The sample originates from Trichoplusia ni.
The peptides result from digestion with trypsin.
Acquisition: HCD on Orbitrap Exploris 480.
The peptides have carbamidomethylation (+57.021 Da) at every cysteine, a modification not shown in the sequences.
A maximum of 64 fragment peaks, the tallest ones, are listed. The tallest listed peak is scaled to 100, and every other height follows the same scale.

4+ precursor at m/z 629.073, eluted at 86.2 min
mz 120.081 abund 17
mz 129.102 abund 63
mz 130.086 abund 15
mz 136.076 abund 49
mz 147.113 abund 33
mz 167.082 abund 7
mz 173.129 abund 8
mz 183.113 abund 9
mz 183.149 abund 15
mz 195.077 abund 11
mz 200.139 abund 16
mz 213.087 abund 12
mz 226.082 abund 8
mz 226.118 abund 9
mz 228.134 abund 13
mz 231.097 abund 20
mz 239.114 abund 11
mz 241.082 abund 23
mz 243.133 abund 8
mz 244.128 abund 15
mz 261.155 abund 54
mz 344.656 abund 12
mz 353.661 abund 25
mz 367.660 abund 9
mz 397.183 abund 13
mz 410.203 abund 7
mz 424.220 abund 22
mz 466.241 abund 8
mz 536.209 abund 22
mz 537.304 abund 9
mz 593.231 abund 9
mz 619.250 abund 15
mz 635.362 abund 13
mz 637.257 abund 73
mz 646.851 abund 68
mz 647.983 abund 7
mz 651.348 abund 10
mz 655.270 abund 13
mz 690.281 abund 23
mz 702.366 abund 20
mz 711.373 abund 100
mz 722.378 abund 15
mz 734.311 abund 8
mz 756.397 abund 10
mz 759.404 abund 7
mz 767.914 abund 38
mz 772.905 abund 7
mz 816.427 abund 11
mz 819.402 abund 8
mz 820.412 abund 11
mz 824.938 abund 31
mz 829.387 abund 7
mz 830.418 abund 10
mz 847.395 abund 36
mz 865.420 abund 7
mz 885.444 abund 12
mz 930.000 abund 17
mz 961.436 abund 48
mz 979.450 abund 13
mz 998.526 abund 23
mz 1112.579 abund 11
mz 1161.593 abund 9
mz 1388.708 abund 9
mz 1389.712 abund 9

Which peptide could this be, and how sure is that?
EEGTHTPLNIETAREIANLYNK [0.99]

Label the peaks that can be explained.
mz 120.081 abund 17 [?]
mz 129.102 abund 63 [y1-H2O]
mz 130.086 abund 15 [y1-NH3]
mz 136.076 abund 49 [imm(Y)]
mz 147.113 abund 33 [y1]
mz 167.082 abund 7 [?]
mz 173.129 abund 8 [?]
mz 183.113 abund 9 [?]
mz 183.149 abund 15 [?]
mz 195.077 abund 11 [?]
mz 200.139 abund 16 [LN-CO internal]
mz 213.087 abund 12 [?]
mz 226.082 abund 8 [?]
mz 226.118 abund 9 [?]
mz 228.134 abund 13 [LN internal]
mz 231.097 abund 20 [a2]
mz 239.114 abund 11 [TH internal]
mz 241.082 abund 23 [b2-H2O]
mz 243.133 abund 8 [IE internal]
mz 244.128 abund 15 [y2-NH3]
mz 261.155 abund 54 [y2]
mz 344.656 abund 12 [?]
mz 353.661 abund 25 [?]
mz 367.660 abund 9 [b7-H2O²⁺]
mz 397.183 abund 13 [GTHT internal]
mz 410.203 abund 7 [?]
mz 424.220 abund 22 [y3]
mz 466.241 abund 8 [?]
mz 536.209 abund 22 [b5-H2O]
mz 537.304 abund 9 [y4]
mz 593.231 abund 9 [?]
mz 619.250 abund 15 [?]
mz 635.362 abund 13 [?]
mz 637.257 abund 73 [b6-H2O]
mz 646.851 abund 68 [y11²⁺]
mz 647.983 abund 7 [?]
mz 651.348 abund 10 [y5]
mz 655.270 abund 13 [b6]
mz 690.281 abund 23 [?]
mz 702.366 abund 20 [y12-H2O²⁺]
mz 711.373 abund 100 [y12²⁺]
mz 722.378 abund 15 [y6]
mz 734.311 abund 8 [b7-H2O]
mz 756.397 abund 10 [?]
mz 759.404 abund 7 [y13-NH3²⁺]
mz 767.914 abund 38 [y13²⁺]
mz 772.905 abund 7 [?]
mz 816.427 abund 11 [y14-NH3²⁺]
mz 819.402 abund 8 [?]
mz 820.412 abund 11 [?]
mz 824.938 abund 31 [y14²⁺]
mz 829.387 abund 7 [?]
mz 830.418 abund 10 [?]
mz 847.395 abund 36 [b8-H2O]
mz 865.420 abund 7 [?]
mz 885.444 abund 12 [?]
mz 930.000 abund 17 [y16²⁺]
mz 961.436 abund 48 [b9-H2O]
mz 979.450 abund 13 [b9]
mz 998.526 abund 23 [?]
mz 1112.579 abund 11 [?]
mz 1161.593 abund 9 [?]
mz 1388.708 abund 9 [?]
mz 1389.712 abund 9 [?]

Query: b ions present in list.
b6 and b9.

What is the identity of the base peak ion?
Peak m/z 711.373 -> y12²⁺: the last 12 residues (ETAREIANLYNK), charge 2+.

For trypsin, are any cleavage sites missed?
The peptide has 1, after R14.

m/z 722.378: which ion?
The ion observed at m/z 722.378 is y6. It represents the last 6 residues (ANLYNK), charge 1+.